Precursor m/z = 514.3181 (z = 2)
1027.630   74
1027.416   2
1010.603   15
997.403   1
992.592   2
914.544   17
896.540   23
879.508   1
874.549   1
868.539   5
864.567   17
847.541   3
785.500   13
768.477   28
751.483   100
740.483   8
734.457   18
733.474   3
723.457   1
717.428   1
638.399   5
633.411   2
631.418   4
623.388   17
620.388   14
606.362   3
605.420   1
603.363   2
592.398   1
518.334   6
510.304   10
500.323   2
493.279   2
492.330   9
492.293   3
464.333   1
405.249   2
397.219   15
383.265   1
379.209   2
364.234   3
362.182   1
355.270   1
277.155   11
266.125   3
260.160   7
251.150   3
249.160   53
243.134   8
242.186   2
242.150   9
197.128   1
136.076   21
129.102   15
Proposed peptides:
#1 YIKILHQL: 0.99
Mods: none
Mass error: -0.9 ppm
Bond coverage: 7 of 7
Protein match: C-C chemokine receptor type 8 (CCR8, P51685)
Protein positions: 218-225
Precursor neutral mass: 1026.622 Da
Residues whose order the peaks leave open: none
Fragment annotation: 136.076 (imm. Y) | 242.150 (y_2-H2O) | 242.186 (internal IK) | 243.134 (y_2-NH3) | 249.160 (a_2) | 251.150 (internal LH) | 260.160 (y_2) | 266.125 (internal HQ) | 277.155 (b_2) | 355.270 (internal IKI) | 364.234 (internal ILH) | 379.209 (y_3-H2O) | 397.219 (y_3) | 405.249 (b_3) | 492.293 (y_4-H2O) | 492.330 (internal KILH) | 493.279 (y_4-NH3) | 500.323 (b_4-H2O) | 510.304 (y_4) | 518.334 (b_4) | 606.362 (y_5-NH3) | 623.388 (y_5) | 631.418 (b_5) | 734.457 (y_6-NH3) | 740.483 (a_6) | 751.483 (y_6) | 768.477 (b_6) | 847.541 (y_7-NH3) | 864.567 (y_7) | 868.539 (a_7) | 879.508 (b_7-NH3) | 896.540 (b_7) | 1027.630 (p)

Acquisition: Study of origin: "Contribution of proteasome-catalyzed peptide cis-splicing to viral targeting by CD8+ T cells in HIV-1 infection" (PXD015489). The sample material stems from Homo sapiens. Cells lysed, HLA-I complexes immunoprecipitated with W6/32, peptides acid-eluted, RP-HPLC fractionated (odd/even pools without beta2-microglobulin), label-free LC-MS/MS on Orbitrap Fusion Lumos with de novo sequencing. Keep in mind that nobody digested this sample with a protease before measuring it. Note that the instrument was Orbitrap Fusion Lumos.